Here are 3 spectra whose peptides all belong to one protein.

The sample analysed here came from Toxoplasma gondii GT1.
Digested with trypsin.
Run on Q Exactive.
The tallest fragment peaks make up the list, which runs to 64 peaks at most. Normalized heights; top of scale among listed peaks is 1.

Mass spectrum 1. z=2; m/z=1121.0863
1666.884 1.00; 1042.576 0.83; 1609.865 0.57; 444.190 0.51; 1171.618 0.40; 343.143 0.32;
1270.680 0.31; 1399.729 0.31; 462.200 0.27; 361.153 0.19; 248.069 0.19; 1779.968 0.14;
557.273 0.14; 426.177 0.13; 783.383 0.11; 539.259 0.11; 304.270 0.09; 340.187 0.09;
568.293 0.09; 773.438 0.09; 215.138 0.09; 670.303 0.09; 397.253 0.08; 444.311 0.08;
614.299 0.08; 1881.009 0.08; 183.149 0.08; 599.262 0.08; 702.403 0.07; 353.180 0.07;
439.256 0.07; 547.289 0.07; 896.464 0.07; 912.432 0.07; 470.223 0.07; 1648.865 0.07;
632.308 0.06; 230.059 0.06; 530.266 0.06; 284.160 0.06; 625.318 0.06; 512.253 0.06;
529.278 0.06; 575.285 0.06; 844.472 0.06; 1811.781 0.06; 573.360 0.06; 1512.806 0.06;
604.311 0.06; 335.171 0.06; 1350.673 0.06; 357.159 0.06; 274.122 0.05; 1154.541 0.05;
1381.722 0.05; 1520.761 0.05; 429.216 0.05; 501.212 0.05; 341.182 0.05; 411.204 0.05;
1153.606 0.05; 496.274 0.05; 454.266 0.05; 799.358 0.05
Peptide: C[Carbamidomethyl]SITLGPIEVEPTAAEEALLK
Match probability: 0.99
Assigned peaks:
573.360 y5
702.403 y6
773.438 y7
844.472 y8
1042.576 y10
1171.618 y11
1270.680 y12
1399.729 y13
1512.806 y14
1609.865 y15
1666.884 y16
1779.968 y17
1881.009 y18
248.069 b2
361.153 b3
462.200 b4
575.285 b5
632.308 b6
1153.606 y11-H2O
1381.722 y13-H2O
1648.865 y16-H2O
230.059 b2-H2O
343.143 b3-H2O
444.190 b4-H2O
557.273 b5-H2O
614.299 b6-H2O
547.289 a5
604.311 a6
215.138 IT internal
340.187 PIE internal
341.182 PTAA internal
439.256 PIEV internal
470.223 PTAAE internal
568.293 PIEVE internal
599.262 PTAAEE internal

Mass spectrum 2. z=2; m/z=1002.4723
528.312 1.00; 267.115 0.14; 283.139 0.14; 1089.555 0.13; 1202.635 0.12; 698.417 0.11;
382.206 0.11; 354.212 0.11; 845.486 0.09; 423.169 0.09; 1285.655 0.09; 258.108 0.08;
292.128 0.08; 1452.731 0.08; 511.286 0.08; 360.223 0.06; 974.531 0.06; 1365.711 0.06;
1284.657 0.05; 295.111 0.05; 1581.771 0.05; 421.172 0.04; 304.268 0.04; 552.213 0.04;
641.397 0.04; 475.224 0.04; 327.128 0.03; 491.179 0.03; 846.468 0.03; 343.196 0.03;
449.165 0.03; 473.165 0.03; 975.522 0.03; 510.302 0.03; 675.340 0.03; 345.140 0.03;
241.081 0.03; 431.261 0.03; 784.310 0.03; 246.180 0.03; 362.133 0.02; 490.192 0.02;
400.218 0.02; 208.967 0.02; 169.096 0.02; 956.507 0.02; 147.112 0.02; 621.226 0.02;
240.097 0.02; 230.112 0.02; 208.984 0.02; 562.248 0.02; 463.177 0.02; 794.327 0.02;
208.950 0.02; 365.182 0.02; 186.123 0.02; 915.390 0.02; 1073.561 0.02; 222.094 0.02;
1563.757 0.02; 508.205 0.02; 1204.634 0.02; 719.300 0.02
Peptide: MYQESYLDEFGIPANVK
Match probability: 0.99
Assigned peaks:
147.112 y1
246.180 y2
360.223 y3
431.261 y4
528.312 y5
641.397 y6
698.417 y7
845.486 y8
974.531 y9
1089.555 y10
1202.635 y11
1365.711 y12
1452.731 y13
1581.771 y14
295.111 b2
423.169 b3
552.213 b4
915.390 b7
343.196 y3-NH3
511.286 y5-NH3
1563.757 y14-H2O
621.226 b5-H2O
267.115 a2
169.096 PA internal
230.112 QE-CO internal
240.097 QE-H2O internal
258.108 QE internal
283.139 PAN internal
292.128 YQ internal
327.128 QES-H2O internal
345.140 QES internal
382.206 PANV internal
421.172 YQE internal
449.165 DEFG internal
508.205 YQES internal

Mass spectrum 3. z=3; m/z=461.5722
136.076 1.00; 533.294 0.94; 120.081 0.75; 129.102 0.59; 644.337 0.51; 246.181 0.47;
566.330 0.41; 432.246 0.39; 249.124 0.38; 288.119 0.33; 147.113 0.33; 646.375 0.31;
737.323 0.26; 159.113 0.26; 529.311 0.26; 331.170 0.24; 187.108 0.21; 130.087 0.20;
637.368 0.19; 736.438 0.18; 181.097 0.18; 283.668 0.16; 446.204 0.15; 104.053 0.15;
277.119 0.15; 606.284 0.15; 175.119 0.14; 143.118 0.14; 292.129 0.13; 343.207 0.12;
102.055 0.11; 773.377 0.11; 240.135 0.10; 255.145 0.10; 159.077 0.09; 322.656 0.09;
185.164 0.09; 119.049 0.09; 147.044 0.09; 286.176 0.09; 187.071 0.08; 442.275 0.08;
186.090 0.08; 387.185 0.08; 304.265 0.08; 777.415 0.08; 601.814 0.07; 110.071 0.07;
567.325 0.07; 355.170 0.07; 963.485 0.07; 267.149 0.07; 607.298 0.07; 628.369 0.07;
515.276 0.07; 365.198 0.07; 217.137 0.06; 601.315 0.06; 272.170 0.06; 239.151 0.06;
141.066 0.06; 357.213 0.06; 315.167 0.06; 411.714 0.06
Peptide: YQKGEMLTGEVK
Match probability: 0.99
Assigned peaks:
147.113 y1
246.181 y2
432.246 y4
533.294 y5
267.149 y5++
646.375 y6
777.415 y7
963.485 y9
292.129 b2
606.284 b5
737.323 b6
129.102 y1-H2O
130.087 y1-NH3
357.213 y3-H2O
515.276 y5-H2O
628.369 y6-H2O
601.315 y11-H2O++
601.814 y11-NH3++
288.119 TGE internal
315.167 KGE internal
387.185 TGEV internal
446.204 KGEM internal
102.055 E immonium
104.053 M immonium
136.076 Y immonium

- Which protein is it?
  Tryptophan--tRNA ligase, cytoplasmic (TGGT1_288360, A0A125YPX8).

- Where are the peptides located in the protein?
  CSITLGPIEVEPTAAEEALLK (125-145), MYQESYLDEFGIPANVK (171-187), YQKGEMLTGEVK (636-647).

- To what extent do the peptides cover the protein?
  Coverage: 50 of 689 residues, 7%.